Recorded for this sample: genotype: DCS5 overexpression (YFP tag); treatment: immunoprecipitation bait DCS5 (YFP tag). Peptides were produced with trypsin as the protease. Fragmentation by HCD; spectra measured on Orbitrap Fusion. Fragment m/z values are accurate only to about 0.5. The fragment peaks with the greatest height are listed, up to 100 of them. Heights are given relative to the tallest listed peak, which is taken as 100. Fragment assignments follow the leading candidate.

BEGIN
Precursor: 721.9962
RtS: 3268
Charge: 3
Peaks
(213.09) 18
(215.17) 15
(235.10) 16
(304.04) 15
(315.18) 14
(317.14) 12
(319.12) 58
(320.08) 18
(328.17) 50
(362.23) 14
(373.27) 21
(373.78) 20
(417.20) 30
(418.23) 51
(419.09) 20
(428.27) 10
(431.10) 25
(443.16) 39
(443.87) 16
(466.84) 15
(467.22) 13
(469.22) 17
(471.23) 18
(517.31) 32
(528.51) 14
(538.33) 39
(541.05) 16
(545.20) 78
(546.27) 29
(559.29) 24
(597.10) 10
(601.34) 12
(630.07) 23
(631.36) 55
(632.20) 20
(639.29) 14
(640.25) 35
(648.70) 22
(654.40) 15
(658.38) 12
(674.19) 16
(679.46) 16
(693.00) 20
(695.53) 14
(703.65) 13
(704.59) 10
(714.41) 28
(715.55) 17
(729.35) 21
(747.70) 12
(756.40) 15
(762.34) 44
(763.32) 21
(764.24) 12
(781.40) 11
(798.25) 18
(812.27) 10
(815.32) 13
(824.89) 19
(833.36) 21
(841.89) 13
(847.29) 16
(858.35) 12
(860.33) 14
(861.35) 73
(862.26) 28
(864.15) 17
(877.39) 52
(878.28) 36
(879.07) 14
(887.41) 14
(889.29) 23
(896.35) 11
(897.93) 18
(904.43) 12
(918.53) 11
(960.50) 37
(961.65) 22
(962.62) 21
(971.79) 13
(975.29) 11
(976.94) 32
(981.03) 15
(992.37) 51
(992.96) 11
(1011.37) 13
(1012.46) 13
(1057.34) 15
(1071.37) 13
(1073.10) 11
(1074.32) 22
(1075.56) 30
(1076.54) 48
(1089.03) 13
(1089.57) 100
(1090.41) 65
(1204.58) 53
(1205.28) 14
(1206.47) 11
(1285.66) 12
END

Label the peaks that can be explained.
319.12 → y(3)+
418.23 → y(4)+
517.31 → y(5)+
631.36 → y(6)+
762.34 → y(7)+
877.39 → y(8)+
992.37 → y(9)+
1089.57 → y(10)+
545.20 → y(10)++
1204.58 → y(11)+
471.23 → b(4)+
714.41 → b(7)+
861.35 → b(8)+
960.50 → b(9)+
1075.56 → b(10)+
538.33 → b(10)++
639.29 → b(6)-H2O+
419.09 → y(4)+ iso1
632.20 → y(6)+ iso1
715.55 → b(7)+ iso1
763.32 → y(7)+ iso1
862.26 → b(8)+ iso1
878.28 → y(8)+ iso1
961.65 → b(9)+ iso1
1090.41 → y(10)+ iso1

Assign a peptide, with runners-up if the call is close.
SVM[Oxidation]HSVGFVDPDDMNVVSGR
Confidence: 99%
Next best: n/a

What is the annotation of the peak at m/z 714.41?
For m/z 714.41, the assignment is b(7)+: the first 7 residues (SVMHSVG), charge 1+.